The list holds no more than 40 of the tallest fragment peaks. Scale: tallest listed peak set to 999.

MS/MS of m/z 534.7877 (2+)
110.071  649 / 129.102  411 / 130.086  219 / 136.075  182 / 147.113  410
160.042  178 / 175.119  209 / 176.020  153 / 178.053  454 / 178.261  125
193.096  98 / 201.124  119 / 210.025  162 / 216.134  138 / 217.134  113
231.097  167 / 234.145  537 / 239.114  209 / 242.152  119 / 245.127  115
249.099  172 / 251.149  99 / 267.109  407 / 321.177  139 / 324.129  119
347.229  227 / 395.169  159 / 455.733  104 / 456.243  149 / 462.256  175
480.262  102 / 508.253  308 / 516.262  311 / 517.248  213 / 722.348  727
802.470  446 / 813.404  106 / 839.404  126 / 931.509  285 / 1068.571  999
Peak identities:
* 1068.571 = p+
* 722.348 = b6+
* 110.071 = immonium H
* 802.470 = y7+
* 129.102 = y1-H2O+
* 147.113 = y1+
* 267.109 = b2+
* 508.253 = b4+
* 931.509 = y8+
* 347.229 = y3+
* 130.086 = y1-NH3+
* 239.114 = a2+
* 462.256 = y4+
* 249.099 = b2-H2O+
* 395.169 = b3+
* 456.243 = int(QIVD)
* 242.152 = int(QI)
* 201.124 = int(SL)
Candidate sequences:
#1 HEQIVDSLK (prob. 40%)
#2 HQEIVDSLK (prob. 30%)
The order of two neighbouring residues is in doubt.
Measured neutral mass: 1067.561 Da

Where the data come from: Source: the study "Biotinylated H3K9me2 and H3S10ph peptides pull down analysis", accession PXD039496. Sample from Mus musculus. For digestion, trypsin was used. MS used: Orbitrap Fusion Lumos. Fragment m/z values are singly charged equivalents where a charge could be assigned, and as recorded otherwise.